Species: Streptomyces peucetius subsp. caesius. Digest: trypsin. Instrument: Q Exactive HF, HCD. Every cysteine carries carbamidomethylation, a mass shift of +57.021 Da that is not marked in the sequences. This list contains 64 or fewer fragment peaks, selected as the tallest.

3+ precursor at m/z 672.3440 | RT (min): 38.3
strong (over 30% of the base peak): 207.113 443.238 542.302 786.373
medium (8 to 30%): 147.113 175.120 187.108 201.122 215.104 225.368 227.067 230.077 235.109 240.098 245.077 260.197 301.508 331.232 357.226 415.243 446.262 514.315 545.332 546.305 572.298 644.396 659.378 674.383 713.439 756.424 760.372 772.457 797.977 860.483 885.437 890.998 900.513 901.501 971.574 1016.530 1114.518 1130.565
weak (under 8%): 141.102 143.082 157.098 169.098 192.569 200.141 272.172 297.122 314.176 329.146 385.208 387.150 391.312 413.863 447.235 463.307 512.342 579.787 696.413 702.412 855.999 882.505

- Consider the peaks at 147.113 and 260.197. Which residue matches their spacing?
  Difference 113.084, in line with leucine or isoleucine (L/I) (residue mass 113.084).

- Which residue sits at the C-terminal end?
  Lysine, i.e. K.

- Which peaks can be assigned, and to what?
  147.113 [y1]; 260.197 [y2]; 331.232 [y3]; 446.262 [y4]; 545.332 [y5]; 644.396 [y6]; 772.457 [y7]; 901.501 [y8]; 1016.530 [y9]; 1130.565 [y10]; 443.238 [b5]; 542.302 [b6]; 786.373 [b8]; 885.437 [b9]; 1114.518 [b11]; 415.243 [a5]; 187.108 [DV-28 internal]; 215.104 [DV internal]; 227.067 [ED-18 internal]; 230.077 [ND internal]; 245.077 [ED internal]; 329.146 [DVN internal]; 385.208 [VVDA internal]

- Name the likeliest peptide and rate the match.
  RTGGAVEDVNDEQVVDAIK
Chance of being right: 99%

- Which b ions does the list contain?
  b5, b6, b8, b9 and b11.